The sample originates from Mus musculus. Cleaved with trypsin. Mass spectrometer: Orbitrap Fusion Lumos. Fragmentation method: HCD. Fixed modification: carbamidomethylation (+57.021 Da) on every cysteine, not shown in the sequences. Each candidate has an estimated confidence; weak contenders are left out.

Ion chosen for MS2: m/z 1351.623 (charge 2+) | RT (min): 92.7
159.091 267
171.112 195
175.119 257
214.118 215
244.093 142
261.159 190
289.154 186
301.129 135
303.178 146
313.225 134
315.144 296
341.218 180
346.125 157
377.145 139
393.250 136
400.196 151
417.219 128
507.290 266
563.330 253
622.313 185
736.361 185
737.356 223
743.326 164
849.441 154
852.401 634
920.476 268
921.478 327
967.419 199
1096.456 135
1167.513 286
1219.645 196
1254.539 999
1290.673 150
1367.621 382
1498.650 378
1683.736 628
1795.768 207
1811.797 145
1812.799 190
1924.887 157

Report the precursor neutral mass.
2701.231 Da [(m/z − 1.00728) × 2].

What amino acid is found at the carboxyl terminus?
Arginine, i.e. R.

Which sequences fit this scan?
1) VNWQSYLQGQMISAEDCEFIQR: 0.99

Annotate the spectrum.
159.091 imm W, 175.119 y1, 214.118 b2, 261.159 internal FI, 301.129 internal NW, 303.178 y2, 315.144 internal WQ, 400.196 b3, 563.330 y4, 852.401 y6, 967.419 y7, 1096.456 y8, 1167.513 y9, 1254.539 y10, 1367.621 y11, 1498.650 y12, 1683.736 y14, 1811.797 y15, 1812.799 y15 M+1, 1924.887 y16
Probably mixed in: GILGYTEDQVVSCDFNSNSHSSTFDAGAGIALNDNFVK [z=3] - 171.112 b2, 341.218 b4, 393.250 y3, 507.290 y4, 622.313 y5, 736.361 y6, 849.441 y7, 920.476 y8